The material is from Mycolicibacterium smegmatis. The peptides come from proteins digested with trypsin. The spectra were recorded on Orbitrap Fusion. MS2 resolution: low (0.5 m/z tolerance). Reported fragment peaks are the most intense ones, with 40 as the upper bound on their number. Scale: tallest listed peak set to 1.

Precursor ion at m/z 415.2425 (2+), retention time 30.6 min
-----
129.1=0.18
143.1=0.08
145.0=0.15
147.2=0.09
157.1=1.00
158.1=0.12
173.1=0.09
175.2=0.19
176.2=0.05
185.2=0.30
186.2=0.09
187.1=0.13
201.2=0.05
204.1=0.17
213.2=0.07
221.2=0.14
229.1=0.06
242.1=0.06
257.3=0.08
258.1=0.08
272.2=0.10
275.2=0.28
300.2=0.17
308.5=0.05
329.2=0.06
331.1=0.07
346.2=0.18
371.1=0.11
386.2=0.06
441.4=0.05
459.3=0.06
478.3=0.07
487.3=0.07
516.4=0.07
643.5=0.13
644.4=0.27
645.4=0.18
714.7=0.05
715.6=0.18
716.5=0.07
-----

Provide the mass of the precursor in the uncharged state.
Computed: 828.470 Da. Method: (m/z − 1.00728) × 2.

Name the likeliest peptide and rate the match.
1. AIADIAAGK	99%

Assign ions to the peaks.
129.1 y(1)-H2O, 147.2 y(1), 157.1 a(2), 185.2 b(2), 187.1 y(2)-NH3, 204.1 y(2), 257.3 y(3)-H2O, 275.2 y(3), 329.2 y(4)-NH3, 346.2 y(4), 371.1 b(4), 441.4 y(5)-H2O, 459.3 y(5), 645.4 y(7)

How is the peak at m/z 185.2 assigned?
That peak, m/z 185.2, is b(2): the first 2 residues (AI), charge 1+.